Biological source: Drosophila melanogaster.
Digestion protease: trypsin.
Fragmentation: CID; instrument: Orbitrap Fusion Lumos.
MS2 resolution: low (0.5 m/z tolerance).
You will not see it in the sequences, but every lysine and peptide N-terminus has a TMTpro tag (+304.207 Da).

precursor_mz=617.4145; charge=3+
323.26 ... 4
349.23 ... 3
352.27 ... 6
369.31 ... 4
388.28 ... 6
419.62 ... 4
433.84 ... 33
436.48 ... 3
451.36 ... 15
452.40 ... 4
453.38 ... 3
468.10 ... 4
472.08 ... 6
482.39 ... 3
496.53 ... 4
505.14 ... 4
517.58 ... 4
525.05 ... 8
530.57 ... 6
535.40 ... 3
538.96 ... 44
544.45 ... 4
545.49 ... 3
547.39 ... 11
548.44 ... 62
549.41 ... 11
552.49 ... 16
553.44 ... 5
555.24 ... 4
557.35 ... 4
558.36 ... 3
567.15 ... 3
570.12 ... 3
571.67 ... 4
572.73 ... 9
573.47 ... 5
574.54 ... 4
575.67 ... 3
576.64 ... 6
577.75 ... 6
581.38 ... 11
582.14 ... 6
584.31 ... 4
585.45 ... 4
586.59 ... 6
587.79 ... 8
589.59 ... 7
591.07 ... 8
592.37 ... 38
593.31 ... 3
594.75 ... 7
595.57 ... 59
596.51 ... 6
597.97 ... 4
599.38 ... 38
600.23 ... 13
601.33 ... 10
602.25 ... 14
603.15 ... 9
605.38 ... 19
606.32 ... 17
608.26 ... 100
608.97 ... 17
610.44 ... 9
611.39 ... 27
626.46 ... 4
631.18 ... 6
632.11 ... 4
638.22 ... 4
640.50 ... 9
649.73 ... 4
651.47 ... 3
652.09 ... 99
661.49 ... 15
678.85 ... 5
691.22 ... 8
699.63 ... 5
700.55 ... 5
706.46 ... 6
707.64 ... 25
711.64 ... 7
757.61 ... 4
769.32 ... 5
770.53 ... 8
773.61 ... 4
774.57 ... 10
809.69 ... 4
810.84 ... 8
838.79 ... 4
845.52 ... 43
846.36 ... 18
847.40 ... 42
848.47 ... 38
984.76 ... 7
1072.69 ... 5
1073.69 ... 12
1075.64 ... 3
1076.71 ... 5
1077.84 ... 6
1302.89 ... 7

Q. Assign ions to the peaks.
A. 451.36: y1 | 548.44: y2 | 661.49: y3 | 774.57: y4 | 984.76: y6 | 557.35: y7²⁺ | 433.84: b2²⁺ | 1076.71: b4 | 538.96: b4²⁺ | 595.57: b5²⁺ | 1302.89: b6 | 652.09: b6²⁺ | 452.40: y1 iso1 | 549.41: y2 iso1

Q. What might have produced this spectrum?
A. KEPIIIPK - 99%